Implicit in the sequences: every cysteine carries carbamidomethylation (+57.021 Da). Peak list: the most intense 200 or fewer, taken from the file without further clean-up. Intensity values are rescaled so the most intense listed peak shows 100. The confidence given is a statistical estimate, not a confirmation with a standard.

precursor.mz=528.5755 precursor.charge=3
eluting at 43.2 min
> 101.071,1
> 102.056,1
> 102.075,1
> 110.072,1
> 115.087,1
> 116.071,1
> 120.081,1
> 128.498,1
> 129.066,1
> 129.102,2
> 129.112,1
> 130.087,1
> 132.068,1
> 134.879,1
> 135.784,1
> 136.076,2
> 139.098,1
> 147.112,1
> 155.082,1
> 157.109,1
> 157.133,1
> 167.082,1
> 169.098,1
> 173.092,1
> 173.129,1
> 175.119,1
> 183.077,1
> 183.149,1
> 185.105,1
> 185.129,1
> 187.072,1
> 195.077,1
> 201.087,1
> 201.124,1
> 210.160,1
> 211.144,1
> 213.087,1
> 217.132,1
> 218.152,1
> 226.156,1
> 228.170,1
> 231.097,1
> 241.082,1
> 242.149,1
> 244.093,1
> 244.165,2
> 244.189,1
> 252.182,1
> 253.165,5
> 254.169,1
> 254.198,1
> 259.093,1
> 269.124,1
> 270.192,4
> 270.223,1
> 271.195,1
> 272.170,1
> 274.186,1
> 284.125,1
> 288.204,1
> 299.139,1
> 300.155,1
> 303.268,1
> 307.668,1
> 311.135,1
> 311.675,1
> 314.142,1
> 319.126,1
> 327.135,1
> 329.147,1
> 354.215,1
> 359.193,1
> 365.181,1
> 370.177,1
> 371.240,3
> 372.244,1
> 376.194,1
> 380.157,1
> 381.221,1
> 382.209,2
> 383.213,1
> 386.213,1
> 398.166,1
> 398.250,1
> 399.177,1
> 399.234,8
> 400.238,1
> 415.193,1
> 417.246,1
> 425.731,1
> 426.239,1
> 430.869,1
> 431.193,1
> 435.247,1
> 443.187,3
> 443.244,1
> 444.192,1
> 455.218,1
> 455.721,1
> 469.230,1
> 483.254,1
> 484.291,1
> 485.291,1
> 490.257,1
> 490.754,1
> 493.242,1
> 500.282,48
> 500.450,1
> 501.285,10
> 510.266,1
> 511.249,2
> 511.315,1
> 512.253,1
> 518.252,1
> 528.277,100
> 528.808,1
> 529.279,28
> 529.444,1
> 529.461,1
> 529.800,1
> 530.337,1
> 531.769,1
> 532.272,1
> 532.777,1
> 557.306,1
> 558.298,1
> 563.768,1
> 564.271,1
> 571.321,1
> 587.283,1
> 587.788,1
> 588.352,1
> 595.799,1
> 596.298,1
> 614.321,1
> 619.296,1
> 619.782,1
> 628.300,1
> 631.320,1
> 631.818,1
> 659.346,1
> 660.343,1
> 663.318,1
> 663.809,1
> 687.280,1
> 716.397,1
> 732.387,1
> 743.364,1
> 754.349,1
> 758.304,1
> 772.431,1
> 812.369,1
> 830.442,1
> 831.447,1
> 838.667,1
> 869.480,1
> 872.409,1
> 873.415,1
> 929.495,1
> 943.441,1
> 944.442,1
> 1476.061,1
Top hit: EEAQM(+15.99)EVEQYRR
Certainty: high, 90%
PTMs: oxidation on M5; Calculated mass: 1582.7046 Da; Intensity explained: 5%; Bonds covered: 7 of 11; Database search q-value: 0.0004; From protein: V-type proton ATPase subunit G 2 (ATP6V1G2, O95670); Position in protein: 38-49; Observed mass: 1582.705 Da
Peak identities: 136.076 = imm Y; 259.093 = b2; 175.119 = y1; 241.082 = b2-18; 531.769 = y8-64^2; 631.320 = y10-64^2; 490.257 = y7^2; 563.768 = y8^2; 631.818 = y10-64^2 iso1; 102.056 = a1; 231.097 = a2; 532.272 = y8-64^2 iso1; 564.271 = y8^2 iso1; 619.296 = y9-17^2; 425.731 = y6^2; 101.071 = imm Q; 490.754 = y7^2 iso1; 663.318 = y10^2; 376.194 = y5^2; 311.675 = y4^2; 129.112 = imm R; 532.777 = y8-64^2 iso2; 157.109 = y1-18
Likely also present: KVNGEIEIR (2+, m/z 529.30): 228.170 = b2; 288.204 = y2; 399.234 = b4; 417.246 = y3; 528.277 = b5; 716.397 = y6; 830.442 = y7

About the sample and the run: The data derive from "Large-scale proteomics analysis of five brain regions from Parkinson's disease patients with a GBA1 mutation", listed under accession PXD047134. The material is from Homo sapiens. The sample: material: brain tissue; clinical group: idiopathic Parkinson's disease. Proteins were digested with trypsin. Measured on Q Exactive HF (HCD).